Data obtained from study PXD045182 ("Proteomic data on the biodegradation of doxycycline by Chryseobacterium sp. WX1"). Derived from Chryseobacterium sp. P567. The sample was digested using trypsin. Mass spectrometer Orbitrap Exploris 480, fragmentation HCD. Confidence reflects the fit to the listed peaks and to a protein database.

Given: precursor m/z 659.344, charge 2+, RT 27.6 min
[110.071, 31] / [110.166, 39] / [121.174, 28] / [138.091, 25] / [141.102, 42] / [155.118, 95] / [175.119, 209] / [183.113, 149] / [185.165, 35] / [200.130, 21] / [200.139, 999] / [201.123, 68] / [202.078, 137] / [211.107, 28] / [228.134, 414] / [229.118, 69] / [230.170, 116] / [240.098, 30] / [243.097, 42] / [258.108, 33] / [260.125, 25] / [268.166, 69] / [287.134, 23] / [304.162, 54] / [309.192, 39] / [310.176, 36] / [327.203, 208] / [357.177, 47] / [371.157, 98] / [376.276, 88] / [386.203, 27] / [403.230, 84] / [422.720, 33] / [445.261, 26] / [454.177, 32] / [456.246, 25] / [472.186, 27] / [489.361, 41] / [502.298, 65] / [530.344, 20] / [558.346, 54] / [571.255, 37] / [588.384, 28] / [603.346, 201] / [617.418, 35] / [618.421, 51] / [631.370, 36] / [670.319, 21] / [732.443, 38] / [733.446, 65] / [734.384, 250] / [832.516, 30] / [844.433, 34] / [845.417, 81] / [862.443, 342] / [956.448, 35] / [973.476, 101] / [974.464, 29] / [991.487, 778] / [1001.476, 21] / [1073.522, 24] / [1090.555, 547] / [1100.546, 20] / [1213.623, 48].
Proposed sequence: NLVEQMTVVER - 0.99
Molecular formula: C55H96N16O19S | Matched intensity: 76% | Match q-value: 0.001 | Precursor neutral mass: 1316.673 Da | Order taken from the database: N1-L2
Explained peaks:
[110.071, 31] none / [110.166, 39] none / [121.174, 28] none / [138.091, 25] none / [141.102, 42] none / [155.118, 95] none / [175.119, 209] y1 / [183.113, 149] int. TV-H2O / [185.165, 35] none / [200.130, 21] none / [200.139, 999] a2 / [201.123, 68] int. TV / [202.078, 137] none / [211.107, 28] b2-NH3 / [228.134, 414] b2 / [229.118, 69] int. VE / [230.170, 116] none / [240.098, 30] int. EQ-H2O / [243.097, 42] none / [258.108, 33] int. EQ / [260.125, 25] none / [268.166, 69] none / [287.134, 23] y2-NH3 / [304.162, 54] y2 / [309.192, 39] b3-H2O / [310.176, 36] b3-NH3 / [327.203, 208] b3 / [357.177, 47] int. VEQ / [371.157, 98] none / [376.276, 88] none / [386.203, 27] y3-NH3 / [403.230, 84] y3 / [422.720, 33] y7-H2O^2+ / [445.261, 26] none / [454.177, 32] none / [456.246, 25] b4 / [472.186, 27] none / [489.361, 41] none / [502.298, 65] y4 / [530.344, 20] none / [558.346, 54] none / [571.255, 37] none / [588.384, 28] none / [603.346, 201] y5 / [617.418, 35] none / [618.421, 51] none / [631.370, 36] none / [670.319, 21] none / [732.443, 38] none / [733.446, 65] none / [734.384, 250] y6 / [832.516, 30] none / [844.433, 34] y7-H2O / [845.417, 81] y7-NH3 / [862.443, 342] y7 / [956.448, 35] none / [973.476, 101] y8-H2O / [974.464, 29] y8-NH3 / [991.487, 778] y8 / [1001.476, 21] none / [1073.522, 24] y9-NH3 / [1090.555, 547] y9 / [1100.546, 20] none / [1213.623, 48] none.